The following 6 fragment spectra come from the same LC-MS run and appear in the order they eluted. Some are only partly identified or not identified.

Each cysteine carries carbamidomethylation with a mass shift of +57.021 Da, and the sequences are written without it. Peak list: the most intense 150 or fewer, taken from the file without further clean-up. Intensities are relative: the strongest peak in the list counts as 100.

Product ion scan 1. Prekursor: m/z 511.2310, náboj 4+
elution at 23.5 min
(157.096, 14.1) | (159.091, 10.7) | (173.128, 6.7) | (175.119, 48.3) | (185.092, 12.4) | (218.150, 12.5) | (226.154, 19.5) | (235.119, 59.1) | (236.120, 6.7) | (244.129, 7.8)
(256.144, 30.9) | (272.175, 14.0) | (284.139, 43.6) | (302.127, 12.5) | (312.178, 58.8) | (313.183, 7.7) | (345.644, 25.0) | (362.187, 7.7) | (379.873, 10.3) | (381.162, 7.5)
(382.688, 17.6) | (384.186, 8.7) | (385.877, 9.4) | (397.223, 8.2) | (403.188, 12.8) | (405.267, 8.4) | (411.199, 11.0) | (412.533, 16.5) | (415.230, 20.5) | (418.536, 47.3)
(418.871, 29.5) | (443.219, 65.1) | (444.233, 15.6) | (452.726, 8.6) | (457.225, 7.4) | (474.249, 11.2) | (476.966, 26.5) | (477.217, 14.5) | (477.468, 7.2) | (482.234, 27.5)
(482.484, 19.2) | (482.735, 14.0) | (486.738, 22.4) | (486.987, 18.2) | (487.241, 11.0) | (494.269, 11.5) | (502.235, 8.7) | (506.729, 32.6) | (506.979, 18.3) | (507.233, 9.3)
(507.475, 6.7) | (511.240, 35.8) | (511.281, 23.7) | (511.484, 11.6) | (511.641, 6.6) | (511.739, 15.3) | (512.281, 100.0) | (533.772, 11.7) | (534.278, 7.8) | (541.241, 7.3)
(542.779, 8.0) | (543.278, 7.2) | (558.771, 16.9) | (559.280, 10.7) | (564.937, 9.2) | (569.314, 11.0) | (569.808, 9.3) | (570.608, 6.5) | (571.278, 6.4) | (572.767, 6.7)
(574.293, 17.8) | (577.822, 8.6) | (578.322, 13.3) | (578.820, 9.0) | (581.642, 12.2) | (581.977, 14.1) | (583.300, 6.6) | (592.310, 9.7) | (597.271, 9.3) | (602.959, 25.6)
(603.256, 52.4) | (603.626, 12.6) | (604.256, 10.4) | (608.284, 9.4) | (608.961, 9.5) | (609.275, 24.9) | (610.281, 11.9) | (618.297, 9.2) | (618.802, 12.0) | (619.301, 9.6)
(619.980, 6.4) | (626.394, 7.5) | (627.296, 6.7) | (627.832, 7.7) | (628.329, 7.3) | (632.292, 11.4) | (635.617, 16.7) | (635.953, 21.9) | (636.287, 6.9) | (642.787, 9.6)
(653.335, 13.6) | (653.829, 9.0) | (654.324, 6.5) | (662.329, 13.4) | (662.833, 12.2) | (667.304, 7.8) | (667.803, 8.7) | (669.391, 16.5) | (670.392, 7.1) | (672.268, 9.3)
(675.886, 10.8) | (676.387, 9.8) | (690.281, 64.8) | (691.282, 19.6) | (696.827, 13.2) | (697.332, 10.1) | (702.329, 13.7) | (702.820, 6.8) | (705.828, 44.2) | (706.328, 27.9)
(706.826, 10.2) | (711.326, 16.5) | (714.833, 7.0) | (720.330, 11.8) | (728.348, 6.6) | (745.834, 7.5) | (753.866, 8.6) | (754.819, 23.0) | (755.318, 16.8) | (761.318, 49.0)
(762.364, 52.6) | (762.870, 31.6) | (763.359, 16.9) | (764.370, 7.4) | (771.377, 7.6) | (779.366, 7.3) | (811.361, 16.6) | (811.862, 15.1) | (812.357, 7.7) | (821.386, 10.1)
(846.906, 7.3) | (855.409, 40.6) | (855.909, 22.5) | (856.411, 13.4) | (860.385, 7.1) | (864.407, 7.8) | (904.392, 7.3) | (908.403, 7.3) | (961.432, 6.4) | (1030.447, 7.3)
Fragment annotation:
* 175.119 = y1+ +R
* 312.178 = y2+ +H
* 443.219 = y3+ +M
* 302.127 = y4++ +C
* 690.281 = y5+ +S
* 345.644 = y5++
* 761.318 = y6+ +A
* 381.162 = y6++
* 860.385 = y7+ +V
* 961.432 = y8+ +T
* 754.819 = y12++
* 811.361 = y13++ +I
* 904.392 = y14++ +W
* 635.617 = y15+++ +P
* 476.966 = y15++++
* 235.119 = b2+ +HP
* 541.241 = b8++
* 720.330 = b12++
* 672.268 = y5-H2O+
* 1030.447 = y9-H3PO4+
* 705.828 = y12-H3PO4++
* 762.364 = y13-H3PO4++
* 855.409 = y14-H3PO4++
* 403.188 = b3-H2O+
* 542.779 = b9-H3PO4++
* 592.310 = b10-H3PO4++
* 632.292 = b10-H2O++
* 627.832 = b11-H3PO4++
* 711.326 = b12-H2O++
* 486.738 = parent-H3PO4++++
* 506.729 = parent-H2O++++
* 506.979 = parent-NH3++++
* 256.144 = int. PW-CO
* 284.139 = int. PW
* 397.223 = int. PWI
* 159.091 = imm. W
* 236.120 = b2+ iso1
* 313.183 = y2+ iso1
* 477.217 = y15++++ iso1
* 477.468 = y15++++ iso2
* 486.987 = parent-H3PO4++++ iso1
* 487.241 = parent-H3PO4++++ iso2
* 507.233 = parent-NH3++++ iso1
* 543.278 = b9-H3PO4++ iso1
* 628.329 = b11-H3PO4++ iso1
* 635.953 = y15+++ iso1
* 636.287 = y15+++ iso2
* 691.282 = y5+ iso1
* 706.328 = y12-H3PO4++ iso1
* 706.826 = y12-H3PO4++ iso2
* 755.318 = y12++ iso1
* 762.870 = y13-H3PO4++ iso1
* 811.862 = y13++ iso1
* 812.357 = y13++ iso2
* 855.909 = y14-H3PO4++ iso1
* 856.411 = y14-H3PO4++ iso2
Peptide call: HPWISHRS(ph)TVASCMHR - 55% or HPWIS(ph)HRSTVASCMHR - 30% or HPWISHRST(ph)VASCMHR - 10%
The doubt is over which residue is modified.
From protein: Calcium/calmodulin-dependent protein kinase type II subunit alpha (Camk2a, P11798)
Protein positions: 268-283

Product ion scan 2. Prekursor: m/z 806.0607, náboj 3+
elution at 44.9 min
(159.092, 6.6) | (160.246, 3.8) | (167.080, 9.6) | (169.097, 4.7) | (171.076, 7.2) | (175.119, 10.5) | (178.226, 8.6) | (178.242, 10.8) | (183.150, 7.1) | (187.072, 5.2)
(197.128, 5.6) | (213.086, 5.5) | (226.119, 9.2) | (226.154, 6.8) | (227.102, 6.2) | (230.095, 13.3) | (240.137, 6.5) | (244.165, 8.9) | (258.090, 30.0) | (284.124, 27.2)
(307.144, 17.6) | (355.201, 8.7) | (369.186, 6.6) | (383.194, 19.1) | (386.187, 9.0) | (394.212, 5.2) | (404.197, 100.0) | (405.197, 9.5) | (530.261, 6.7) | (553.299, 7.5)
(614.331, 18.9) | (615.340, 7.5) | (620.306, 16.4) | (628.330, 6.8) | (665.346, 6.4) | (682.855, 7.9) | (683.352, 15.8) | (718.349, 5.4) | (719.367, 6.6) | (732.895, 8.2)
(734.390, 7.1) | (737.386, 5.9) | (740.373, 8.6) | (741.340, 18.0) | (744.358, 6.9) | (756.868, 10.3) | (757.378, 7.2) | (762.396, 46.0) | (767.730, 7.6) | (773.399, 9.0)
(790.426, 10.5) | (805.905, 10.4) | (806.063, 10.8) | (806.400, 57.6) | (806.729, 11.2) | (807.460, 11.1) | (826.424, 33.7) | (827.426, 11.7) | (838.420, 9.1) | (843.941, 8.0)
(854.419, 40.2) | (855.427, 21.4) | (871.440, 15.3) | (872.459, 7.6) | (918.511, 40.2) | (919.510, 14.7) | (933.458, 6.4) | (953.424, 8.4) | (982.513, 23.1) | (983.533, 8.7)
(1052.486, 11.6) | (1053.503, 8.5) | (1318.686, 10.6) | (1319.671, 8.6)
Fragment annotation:
* 307.144 = y2+ +CK
* 404.197 = y3+ +P
* 614.331 = y5+ +PL
* 953.424 = y8+ +ATS(ph)
* 1052.486 = y9+ +V
* 838.420 = y15++
* 741.340 = b7+
* 854.419 = b8+ +I
* 982.513 = b9+ +K
* 682.855 = b13++
* 386.187 = y3-H2O+
* 683.352 = y6-H3PO4+
* 732.895 = y14-H3PO4++
* 213.086 = b2-CH4SO+
* 369.186 = b3-CH4SO+
* 790.426 = b8-CH4SO+
* 918.511 = b9-CH4SO+
* 826.424 = a8+
* 773.399 = parent-H3PO4+++
* 806.063 = parent+++
* 284.124 = int. PGE
* 383.194 = int. PGEV
* 553.299 = int. PGEVVA
* 405.197 = y3+ iso1
* 827.426 = a8+ iso1
* 855.427 = b8+ iso1
* 919.510 = b9-CH4SO+ iso1
Peptide call: M(ox)ERPGPGIKPGEVVATS(ph)PLPCK - 85%
Monoisotopic mass: 2415.1692 Da
Precursor error: -3.7 ppm
From protein: Inositol-3-phosphate synthase 1 (Isyna1, Q9JHU9)
Protein positions: 508-529
Order not shown by the fragments: M1-G7, P10-V13, A15-S17, P18-L19, C21-K22

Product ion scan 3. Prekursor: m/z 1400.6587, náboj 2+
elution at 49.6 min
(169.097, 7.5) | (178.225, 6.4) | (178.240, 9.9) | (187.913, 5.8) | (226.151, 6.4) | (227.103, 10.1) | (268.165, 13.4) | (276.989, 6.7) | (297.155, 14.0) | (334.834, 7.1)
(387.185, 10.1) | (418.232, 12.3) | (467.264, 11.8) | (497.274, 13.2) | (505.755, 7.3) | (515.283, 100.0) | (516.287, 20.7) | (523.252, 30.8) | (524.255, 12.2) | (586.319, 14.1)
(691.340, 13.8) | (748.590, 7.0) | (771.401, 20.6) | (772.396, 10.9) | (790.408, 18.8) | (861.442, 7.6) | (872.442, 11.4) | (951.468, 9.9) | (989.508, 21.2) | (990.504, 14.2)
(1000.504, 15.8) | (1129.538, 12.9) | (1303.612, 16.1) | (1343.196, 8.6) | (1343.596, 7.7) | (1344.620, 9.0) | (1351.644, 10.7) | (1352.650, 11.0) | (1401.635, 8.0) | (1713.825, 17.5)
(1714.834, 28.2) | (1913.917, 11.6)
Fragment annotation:
* 418.232 = y4+
* 515.283 = y5+ +P
* 586.319 = y6+ +A
* 771.401 = y8+ +GQ
* 872.442 = y9+ +T
* 1000.504 = y11+ +GA
* 1129.538 = y12+ +E
* 1713.825 = y18+
* 497.274 = y5-H2O+
* 297.155 = b4-H3PO4+
* 523.252 = b6-H3PO4+
* 691.340 = b8-H3PO4+
* 790.408 = b9-H3PO4+
* 861.442 = b10-H3PO4+
* 989.508 = b11-H3PO4+
* 1351.644 = parent-H3PO4++
* 169.097 = int. PA
* 227.103 = int. PE
* 268.165 = int. PAV
* 467.264 = int. PAVAQ
* 516.287 = y5+ iso1
* 524.255 = b6-H3PO4+ iso1
* 990.504 = b11-H3PO4+ iso1
* 1714.834 = y18+ iso1
Peptide call: AAAT(ph)PEPAVAQPDSTALEGATGQAPPSSK - 90%
Monoisotopic mass: 2799.2964 Da
Precursor error: +2.3 ppm
From protein: CaM kinase-like vesicle-associated protein (Camkv, Q3UHL1)
Protein positions: 467-495
Order not shown by the fragments: A1-Q11, P12-L17, G19-A20, G22-Q23, P26-K29

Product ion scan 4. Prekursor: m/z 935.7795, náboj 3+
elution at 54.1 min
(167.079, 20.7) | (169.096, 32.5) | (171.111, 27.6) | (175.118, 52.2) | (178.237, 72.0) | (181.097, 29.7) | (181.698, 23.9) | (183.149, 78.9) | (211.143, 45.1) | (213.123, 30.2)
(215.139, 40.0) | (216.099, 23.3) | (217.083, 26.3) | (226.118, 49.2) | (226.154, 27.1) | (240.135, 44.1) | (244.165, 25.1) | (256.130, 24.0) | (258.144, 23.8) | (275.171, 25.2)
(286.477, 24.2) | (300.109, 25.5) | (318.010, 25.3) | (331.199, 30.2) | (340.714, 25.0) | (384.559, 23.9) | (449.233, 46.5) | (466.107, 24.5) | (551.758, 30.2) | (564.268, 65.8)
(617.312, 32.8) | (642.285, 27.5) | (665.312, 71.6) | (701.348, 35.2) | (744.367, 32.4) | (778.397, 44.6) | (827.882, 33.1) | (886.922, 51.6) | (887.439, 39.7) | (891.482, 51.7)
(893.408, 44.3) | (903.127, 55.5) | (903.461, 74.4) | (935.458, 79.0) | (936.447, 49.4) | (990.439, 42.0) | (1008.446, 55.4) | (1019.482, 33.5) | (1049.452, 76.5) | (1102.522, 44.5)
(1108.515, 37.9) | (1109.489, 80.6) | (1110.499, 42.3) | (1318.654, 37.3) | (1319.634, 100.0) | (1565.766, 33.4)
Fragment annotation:
* 275.171 = y2+ +QK
* 449.233 = y4+ +SS
* 564.268 = y5+ +D
* 665.312 = y6+ +T
* 778.397 = y7+ +I
* 893.408 = y8+ +D
* 1108.515 = y10+ +TN
* 1318.654 = y12+ +PI
* 258.144 = y2-NH3+
* 990.439 = y9-NH3+
* 240.135 = b3-H3PO4+
* 1019.482 = b10-H3PO4+
* 903.127 = parent-H3PO4+++
* 903.461 = parent-H3PO4+++ iso1
Peptide call: VGT(ph)PTDIHSEKELPITNDITDSSQK - 70% or VGTPTDIHS(ph)EKELPITNDITDSSQK - 15%
The doubt is over which residue is modified.
From protein: Ankyrin-2 (Ank2, Q8C8R3)
Protein positions: 2230-2254

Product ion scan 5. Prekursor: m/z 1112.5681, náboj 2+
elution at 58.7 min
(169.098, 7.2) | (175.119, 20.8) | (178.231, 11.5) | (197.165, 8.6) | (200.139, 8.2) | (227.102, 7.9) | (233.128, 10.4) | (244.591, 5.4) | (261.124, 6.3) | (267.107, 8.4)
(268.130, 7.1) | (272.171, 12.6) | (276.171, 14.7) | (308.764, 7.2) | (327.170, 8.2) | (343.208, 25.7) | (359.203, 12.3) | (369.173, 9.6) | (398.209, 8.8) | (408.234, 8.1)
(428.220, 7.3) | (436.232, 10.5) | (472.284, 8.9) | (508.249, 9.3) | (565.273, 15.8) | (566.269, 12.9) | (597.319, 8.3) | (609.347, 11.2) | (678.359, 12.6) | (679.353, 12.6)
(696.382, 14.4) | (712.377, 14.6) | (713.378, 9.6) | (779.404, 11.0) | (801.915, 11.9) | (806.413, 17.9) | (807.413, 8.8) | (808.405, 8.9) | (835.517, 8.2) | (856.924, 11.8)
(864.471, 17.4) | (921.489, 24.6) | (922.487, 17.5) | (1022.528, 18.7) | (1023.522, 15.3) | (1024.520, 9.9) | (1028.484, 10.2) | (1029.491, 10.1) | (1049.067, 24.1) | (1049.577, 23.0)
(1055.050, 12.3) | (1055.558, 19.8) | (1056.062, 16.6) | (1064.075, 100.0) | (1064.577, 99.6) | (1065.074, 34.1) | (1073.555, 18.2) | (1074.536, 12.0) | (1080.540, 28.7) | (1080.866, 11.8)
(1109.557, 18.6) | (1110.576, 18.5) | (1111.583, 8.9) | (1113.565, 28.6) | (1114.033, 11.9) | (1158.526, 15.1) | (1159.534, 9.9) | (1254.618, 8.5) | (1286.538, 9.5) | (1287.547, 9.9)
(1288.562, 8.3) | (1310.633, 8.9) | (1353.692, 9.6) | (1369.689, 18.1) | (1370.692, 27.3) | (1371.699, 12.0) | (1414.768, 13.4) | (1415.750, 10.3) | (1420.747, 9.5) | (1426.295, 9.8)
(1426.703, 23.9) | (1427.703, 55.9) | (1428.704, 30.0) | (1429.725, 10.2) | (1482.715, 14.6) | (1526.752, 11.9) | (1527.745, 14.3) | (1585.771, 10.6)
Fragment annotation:
* 175.119 = y1+ +R
* 436.232 = b5+
* 565.273 = b6+ +E
* 678.359 = b7+ +L
* 806.413 = b8+ +Q
* 1414.768 = b14+
* 428.220 = y4-H3PO4+
* 712.377 = y6-H3PO4+
* 408.234 = a5+
* 713.378 = y6-H3PO4+ iso1
* 807.413 = b8+ iso1
Peptide call: VAAGHELQPLAIVDQRPSS(ph)R - 55% or VAAGHELQPLAIVDQRPS(ph)SR - 35%
The doubt is over which residue is modified.
From protein: Gap junction alpha-1 protein (Gja1, P23242)
Protein positions: 347-366

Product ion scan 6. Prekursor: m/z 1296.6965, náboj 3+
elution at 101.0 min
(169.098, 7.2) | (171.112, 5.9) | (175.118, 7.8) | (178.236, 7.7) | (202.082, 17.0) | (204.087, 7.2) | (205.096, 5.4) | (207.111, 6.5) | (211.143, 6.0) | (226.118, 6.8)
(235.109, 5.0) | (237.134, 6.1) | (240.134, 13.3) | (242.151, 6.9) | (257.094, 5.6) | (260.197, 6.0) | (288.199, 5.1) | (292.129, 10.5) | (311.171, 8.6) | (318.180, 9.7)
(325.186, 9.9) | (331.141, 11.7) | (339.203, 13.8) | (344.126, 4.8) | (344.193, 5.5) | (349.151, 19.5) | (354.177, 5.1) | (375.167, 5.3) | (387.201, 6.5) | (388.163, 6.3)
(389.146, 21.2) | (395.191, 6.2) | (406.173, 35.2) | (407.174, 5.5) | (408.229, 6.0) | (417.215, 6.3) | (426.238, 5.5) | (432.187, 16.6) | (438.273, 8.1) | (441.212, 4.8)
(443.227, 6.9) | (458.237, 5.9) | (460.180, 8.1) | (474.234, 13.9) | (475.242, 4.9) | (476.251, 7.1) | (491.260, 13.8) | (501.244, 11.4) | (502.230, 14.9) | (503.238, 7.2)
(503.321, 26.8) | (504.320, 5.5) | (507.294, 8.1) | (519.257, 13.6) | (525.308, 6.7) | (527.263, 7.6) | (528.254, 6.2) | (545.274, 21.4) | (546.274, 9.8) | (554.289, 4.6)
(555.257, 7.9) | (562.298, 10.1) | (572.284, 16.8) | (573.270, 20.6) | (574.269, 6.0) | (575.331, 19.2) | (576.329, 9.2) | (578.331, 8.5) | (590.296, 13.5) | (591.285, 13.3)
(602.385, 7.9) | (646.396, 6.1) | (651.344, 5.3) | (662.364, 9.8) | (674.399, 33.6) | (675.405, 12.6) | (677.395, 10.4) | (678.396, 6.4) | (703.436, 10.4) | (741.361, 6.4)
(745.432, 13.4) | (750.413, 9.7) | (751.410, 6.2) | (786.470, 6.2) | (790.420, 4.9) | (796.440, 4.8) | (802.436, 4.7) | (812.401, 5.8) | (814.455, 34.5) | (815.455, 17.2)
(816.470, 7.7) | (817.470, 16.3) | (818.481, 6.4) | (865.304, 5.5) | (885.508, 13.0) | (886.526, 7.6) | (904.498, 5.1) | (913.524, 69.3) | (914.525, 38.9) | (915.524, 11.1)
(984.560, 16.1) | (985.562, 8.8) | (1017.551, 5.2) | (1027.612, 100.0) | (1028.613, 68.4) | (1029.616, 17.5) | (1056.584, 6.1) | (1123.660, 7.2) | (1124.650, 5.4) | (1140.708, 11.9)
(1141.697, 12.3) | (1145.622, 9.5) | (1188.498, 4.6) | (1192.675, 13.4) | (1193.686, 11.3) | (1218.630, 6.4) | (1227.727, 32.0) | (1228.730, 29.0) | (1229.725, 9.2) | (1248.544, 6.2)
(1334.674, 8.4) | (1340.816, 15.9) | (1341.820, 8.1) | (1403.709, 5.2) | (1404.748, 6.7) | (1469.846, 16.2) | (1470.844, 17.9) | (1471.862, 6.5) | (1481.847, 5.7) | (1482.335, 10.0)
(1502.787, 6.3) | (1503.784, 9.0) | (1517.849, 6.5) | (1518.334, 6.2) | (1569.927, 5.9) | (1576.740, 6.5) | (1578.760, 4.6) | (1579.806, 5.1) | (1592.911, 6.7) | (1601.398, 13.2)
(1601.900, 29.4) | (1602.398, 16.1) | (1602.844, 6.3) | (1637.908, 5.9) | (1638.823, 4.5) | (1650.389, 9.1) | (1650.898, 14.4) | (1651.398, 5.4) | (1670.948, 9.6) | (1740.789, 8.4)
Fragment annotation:
* 260.197 = y2+ +LK
* 503.321 = y5+ +GSV
* 602.385 = y6+ +V
* 703.436 = y7+ +T
* 817.470 = y8+ +N
* 1027.612 = y10+ +PL
* 1140.708 = y11+ +L
* 1227.727 = y12+ +S
* 1340.816 = y13+ +I
* 1469.846 = y14+ +E
* 1601.398 = y30++
* 202.082 = b2+ +NS
* 349.151 = b3+ +F
* 406.173 = b4+ +G
* 519.257 = b5+ +L
* 590.296 = b6+ +A
* 1502.787 = b15+
* 913.524 = y9-NH3+
* 1123.660 = y11-NH3+
* 331.141 = b3-H2O+
* 388.163 = b4-H2O+
* 389.146 = b4-NH3+
* 501.244 = b5-H2O+
* 502.230 = b5-NH3+
* 572.284 = b6-H2O+
* 573.270 = b6-NH3+
* 741.361 = b8-NH3+
* 812.401 = b9-NH3+
* 491.260 = a5+
* 562.298 = a6+
* 169.098 = int. AP
* 171.112 = int. GL
* 205.096 = int. FG
* 207.111 = int. SF-CO
* 211.143 = int. PL
* 235.109 = int. SF
* 237.134 = int. VH
* 240.134 = int. APA
* 242.151 = int. LQ
* 292.129 = int. SFG
* 311.171 = int. APAA
* 318.180 = int. FGL
* 325.186 = int. PLN
* 339.203 = int. PLQ
* 426.238 = int. PLNT
* 438.273 = int. PLQV
* 441.212 = int. PNQT
* 443.227 = int. NQTV
* 575.331 = int. PLQVH
* 578.331 = int. PAAPLQ
* 674.399 = int. PLQVHV
* 407.174 = b4+ iso1
* 503.238 = b5-NH3+ iso1
* 504.320 = y5+ iso1
* 574.269 = b6-NH3+ iso1
* 576.329 = int. PLQVH iso1
* 675.405 = int. PLQVHV iso1
* 914.525 = y9-NH3+ iso1
* 915.524 = y9-NH3+ iso2
* 1028.613 = y10+ iso1
* 1029.616 = y10+ iso2
* 1228.730 = y12+ iso1
* 1229.725 = y12+ iso2
* 1341.820 = y13+ iso1
* 1470.844 = y14+ iso1
* 1503.784 = b15+ iso1
* 1601.900 = y30++ iso1
* 1602.398 = y30++ iso2
Peptide call: NSFGLAPAAPLQVHVPLS(ph)PNQTVEISLPLNTVGSVLK - 75% or NSFGLAPAAPLQVHVPLSPNQT(ph)VEISLPLNTVGSVLK - 10%
The doubt is over which residue is modified.
From protein: AP-1 complex subunit beta-1 (Ap1b1, O35643)
Protein positions: 766-802

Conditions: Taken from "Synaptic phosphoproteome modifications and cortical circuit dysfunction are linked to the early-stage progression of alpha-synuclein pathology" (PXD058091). This sample is of Mus musculus origin. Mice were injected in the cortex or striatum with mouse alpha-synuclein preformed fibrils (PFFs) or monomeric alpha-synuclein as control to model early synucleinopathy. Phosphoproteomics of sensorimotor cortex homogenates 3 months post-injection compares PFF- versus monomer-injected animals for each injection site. Recorded for this sample: strain: C57; material: sensorimotor cortex homogenate; treatment: alpha-synuclein preformed fibrils; time: 3 months post-injection; extract: phosphopeptide enrichment (PolyMAC). Proteolysis: trypsin. MS instrument: Orbitrap Fusion Lumos | fragmentation: HCD.